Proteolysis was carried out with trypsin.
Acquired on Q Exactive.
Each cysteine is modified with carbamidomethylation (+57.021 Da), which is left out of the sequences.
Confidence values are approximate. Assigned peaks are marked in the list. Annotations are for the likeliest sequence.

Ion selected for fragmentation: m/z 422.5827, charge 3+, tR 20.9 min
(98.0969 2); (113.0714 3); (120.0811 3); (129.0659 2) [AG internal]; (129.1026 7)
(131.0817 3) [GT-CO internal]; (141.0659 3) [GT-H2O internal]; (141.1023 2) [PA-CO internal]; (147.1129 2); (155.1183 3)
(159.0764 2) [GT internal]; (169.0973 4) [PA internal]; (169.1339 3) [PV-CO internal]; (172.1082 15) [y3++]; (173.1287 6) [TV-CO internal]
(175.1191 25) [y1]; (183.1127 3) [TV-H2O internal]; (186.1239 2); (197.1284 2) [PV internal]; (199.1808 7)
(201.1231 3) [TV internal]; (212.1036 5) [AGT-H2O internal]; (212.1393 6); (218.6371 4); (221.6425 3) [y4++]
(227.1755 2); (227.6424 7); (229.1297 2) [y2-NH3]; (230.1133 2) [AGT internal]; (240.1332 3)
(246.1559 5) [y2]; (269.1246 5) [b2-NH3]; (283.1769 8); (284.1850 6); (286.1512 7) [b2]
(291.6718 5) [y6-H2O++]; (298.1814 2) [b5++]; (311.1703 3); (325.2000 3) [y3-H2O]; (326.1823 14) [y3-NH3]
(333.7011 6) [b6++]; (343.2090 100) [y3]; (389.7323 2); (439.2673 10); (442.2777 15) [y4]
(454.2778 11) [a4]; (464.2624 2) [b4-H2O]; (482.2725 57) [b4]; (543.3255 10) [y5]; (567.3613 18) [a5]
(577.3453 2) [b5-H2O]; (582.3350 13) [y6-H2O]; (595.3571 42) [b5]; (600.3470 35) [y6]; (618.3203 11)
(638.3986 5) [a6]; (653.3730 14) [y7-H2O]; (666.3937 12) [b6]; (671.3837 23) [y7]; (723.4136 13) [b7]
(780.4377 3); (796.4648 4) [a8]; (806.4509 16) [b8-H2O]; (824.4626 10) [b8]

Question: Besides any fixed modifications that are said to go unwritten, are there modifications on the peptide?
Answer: Nope.

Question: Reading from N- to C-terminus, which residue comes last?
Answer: That is arginine (R).

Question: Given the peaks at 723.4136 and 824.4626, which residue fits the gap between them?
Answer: Taking the difference yields 101.0490, in agreement with threonine (T), residue mass 101.0477.

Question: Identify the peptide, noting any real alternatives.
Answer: ERPVIAGTVPAR (0.99)

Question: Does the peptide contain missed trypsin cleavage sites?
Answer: No site was missed.